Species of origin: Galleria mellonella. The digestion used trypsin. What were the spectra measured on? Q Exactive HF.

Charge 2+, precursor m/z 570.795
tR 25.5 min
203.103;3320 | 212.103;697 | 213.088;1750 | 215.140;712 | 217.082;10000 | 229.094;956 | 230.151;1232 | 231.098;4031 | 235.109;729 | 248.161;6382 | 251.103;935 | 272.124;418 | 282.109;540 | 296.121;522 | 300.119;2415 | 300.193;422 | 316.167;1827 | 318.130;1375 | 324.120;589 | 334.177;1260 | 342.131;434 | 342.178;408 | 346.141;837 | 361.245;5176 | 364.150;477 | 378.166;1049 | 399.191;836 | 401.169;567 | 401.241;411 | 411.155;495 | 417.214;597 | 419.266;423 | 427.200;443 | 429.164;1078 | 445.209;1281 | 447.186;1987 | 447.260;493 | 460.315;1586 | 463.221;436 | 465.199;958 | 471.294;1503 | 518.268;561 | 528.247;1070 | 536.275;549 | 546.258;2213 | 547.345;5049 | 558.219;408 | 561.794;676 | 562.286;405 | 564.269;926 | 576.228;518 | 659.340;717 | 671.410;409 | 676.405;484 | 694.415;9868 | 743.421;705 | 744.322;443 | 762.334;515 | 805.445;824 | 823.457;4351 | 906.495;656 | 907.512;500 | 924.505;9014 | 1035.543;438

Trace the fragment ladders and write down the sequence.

A precursor at m/z 570.795 with charge 2+ means a neutral mass of 1139.575 Da.

Stepping through the y ions from the C-terminus, beginning from water plus a proton (19.018):
y2 248.161: +229.143 = possibly K + T
y3 361.245: +113.084 = L/I
y4 460.315: +99.070 = V
y5 547.345: +87.030 = S
y6 694.415: +147.070 = F
y7 823.457: +129.042 = E
y8 924.505: +101.048 = T
Beyond the last y ion, up to the whole peptide (MH+): 216.08 = possibly D + T, or E + S

b ions, from the N-terminus, starting at a proton (1.007):
b2 217.082: +216.075 = possibly D + T, or E + S
b3 318.130: +101.048 = T

Putting the steps together: <216.075>TEFSVL<229.143>. This is not a full sequence. L stands for leucine or isoleucine, which have the same mass.

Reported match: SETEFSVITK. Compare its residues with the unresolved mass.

Gap 216.075 -> SE (216.075)
Gap 229.143 -> TK (229.143)
Total: 1139.571 Da calculated, 1139.575 Da from the precursor.

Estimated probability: 0.99
Peak annotations: 203.103 (internal ET-CO); 213.088 (internal ET-H2O); 215.140 (internal IT); 217.082 (b2); 230.151 (y2-H2O); 231.098 (internal ET); 235.109 (internal FS); 248.161 (y2); 300.119 (b3-H2O); 300.193 (internal SVI); 316.167 (internal FSV-H2O); 318.130 (b3); 334.177 (internal FSV); 346.141 (internal EFS-H2O); 361.245 (y3); 364.150 (internal EFS); 378.166 (internal TEF); 401.241 (internal SVIT); 429.164 (b4-H2O); 447.260 (internal FSVI); 460.315 (y4); 463.221 (internal EFSV); 465.199 (internal TEFS); 518.268 (y9-H2O²⁺); 547.345 (y5); 561.794 (p-H2O²⁺); 562.286 (p-NH3²⁺); 576.228 (b5-H2O); 676.405 (y6-H2O); 694.415 (y6); 762.334 (b7-H2O); 805.445 (y7-H2O); 823.457 (y7); 906.495 (y8-H2O); 924.505 (y8); 1035.543 (y9-H2O)